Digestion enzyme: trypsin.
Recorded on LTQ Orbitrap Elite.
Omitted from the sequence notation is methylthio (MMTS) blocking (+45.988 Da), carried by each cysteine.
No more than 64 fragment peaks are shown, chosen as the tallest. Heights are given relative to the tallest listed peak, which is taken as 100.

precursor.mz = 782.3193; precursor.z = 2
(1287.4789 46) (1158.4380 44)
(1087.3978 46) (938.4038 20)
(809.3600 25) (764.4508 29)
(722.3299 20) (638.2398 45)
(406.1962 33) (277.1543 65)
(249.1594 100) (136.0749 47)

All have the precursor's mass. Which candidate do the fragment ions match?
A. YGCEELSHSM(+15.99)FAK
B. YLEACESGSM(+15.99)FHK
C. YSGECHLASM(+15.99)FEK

The answer is B.

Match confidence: highly likely, 95%
Fragment ions: 136.0749 [immonium Y] | 249.1594 [a2] | 277.1543 [b2] | 406.1962 [b3] | 722.3299 [y6] | 809.3600 [y7] | 938.4038 [y8] | 1087.3978 [y9] | 1158.4380 [y10] | 1287.4789 [y11]